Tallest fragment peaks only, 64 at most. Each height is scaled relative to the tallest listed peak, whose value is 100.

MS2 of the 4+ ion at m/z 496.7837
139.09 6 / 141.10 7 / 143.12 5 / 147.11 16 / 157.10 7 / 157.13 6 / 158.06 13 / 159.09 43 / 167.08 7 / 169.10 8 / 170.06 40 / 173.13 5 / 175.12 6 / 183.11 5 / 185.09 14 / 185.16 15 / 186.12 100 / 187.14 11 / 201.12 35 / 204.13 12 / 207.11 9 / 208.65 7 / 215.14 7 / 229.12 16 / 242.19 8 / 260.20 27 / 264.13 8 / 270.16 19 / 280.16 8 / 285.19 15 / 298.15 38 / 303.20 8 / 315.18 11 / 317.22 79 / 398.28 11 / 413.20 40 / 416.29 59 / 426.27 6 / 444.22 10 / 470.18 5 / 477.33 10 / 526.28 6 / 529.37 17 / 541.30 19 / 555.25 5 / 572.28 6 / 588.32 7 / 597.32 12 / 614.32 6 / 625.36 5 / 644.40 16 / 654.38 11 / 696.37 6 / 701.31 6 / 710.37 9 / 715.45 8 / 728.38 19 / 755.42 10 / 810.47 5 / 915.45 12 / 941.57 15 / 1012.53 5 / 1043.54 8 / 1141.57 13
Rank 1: WKEGAETLKPSLDLVGKI, secure, 99%
Modifications: none | Chemical formula: C91H150N22O27 | Monoisotopic mass: 1983.1041 Da | Precursor error: +0.8 ppm | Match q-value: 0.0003 | Neutral mass: 1983.106 Da
Identified fragments:
139.09 6 = ? / 141.10 7 = ? / 143.12 5 = ? / 147.11 16 = ? / 157.10 7 = ? / 157.13 6 = ? / 158.06 13 = ? / 159.09 43 = Imm-W / 167.08 7 = ? / 169.10 8 = ? / 170.06 40 = ? / 173.13 5 = ? / 175.12 6 = ? / 183.11 5 = ? / 185.09 14 = ? / 185.16 15 = ? / 186.12 100 = ? / 187.14 11 = ? / 201.12 35 = ? / 204.13 12 = ? / 207.11 9 = ? / 208.65 7 = y_4^2 / 215.14 7 = ? / 229.12 16 = ? / 242.19 8 = y_2-18 / 260.20 27 = y_2 / 264.13 8 = ? / 270.16 19 = ? / 280.16 8 = ? / 285.19 15 = internal VGK / 298.15 38 = b_2-17 / 303.20 8 = ? / 315.18 11 = b_2 / 317.22 79 = y_3 / 398.28 11 = y_4-18 / 413.20 40 = internal PSLD / 416.29 59 = y_4 / 426.27 6 = internal LKPS / 444.22 10 = b_3 / 470.18 5 = ? / 477.33 10 = ? / 526.28 6 = internal PSLDL / 529.37 17 = y_5 / 541.30 19 = ? / 555.25 5 = b_5-17 / 572.28 6 = b_5 / 588.32 7 = ? / 597.32 12 = ? / 614.32 6 = b_11^2 / 625.36 5 = ? / 644.40 16 = y_6 / 654.38 11 = ? / 696.37 6 = ? / 701.31 6 = b_6 / 710.37 9 = ? / 715.45 8 = ? / 728.38 19 = b_13^2 / 755.42 10 = ? / 810.47 5 = ? / 915.45 12 = b_8 / 941.57 15 = y_9 / 1012.53 5 = ? / 1043.54 8 = b_9 / 1141.57 13 = ?

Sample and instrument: The digesting enzyme was trypsin. Mass spectrometer: Q Exactive Plus. Fragmentation method: HCD.